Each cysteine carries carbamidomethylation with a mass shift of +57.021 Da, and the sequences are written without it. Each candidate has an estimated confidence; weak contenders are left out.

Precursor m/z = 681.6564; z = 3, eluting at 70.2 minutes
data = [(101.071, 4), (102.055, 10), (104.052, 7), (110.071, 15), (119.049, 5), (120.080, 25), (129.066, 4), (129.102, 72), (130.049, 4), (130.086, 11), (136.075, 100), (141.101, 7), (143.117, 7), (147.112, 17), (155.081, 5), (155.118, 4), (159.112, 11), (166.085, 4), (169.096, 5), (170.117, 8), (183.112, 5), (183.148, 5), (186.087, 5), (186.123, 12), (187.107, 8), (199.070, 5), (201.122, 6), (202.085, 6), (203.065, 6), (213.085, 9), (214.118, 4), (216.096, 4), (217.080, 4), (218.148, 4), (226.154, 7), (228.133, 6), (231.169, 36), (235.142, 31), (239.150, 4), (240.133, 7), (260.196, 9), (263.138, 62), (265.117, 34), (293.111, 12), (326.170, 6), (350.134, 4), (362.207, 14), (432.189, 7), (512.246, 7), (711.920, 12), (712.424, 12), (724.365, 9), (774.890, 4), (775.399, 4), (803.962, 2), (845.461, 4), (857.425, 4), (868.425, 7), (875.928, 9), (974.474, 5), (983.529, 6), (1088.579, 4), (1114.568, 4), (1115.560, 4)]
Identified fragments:
- 102.06: imm(E)
- 120.08: imm(F)
- 129.10: y1-H2O
- 130.09: y1-NH3
- 136.08: imm(Y)
- 147.11: y1
- 260.20: y2
- 265.12: a2
- 293.11: b2
- 724.37: y12 2+
- 774.89: y13 2+
- 845.46: y7
- 875.93: y15 2+
- 1088.58: y9
Putative peptide: YESDTPDFDKEKDNVLK
Certainty: fairly high, 90%
Calculated monoisotopic mass: 2041.9480 Da | Precursor error: -0.3 ppm | Explained intensity: 43% | Cleavages seen: 7 of 16 | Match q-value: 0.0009

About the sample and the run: Sample organism: Bacillus subtilis subsp. subtilis str. 168. For digestion, trypsin was used. How were the ions fragmented? By HCD.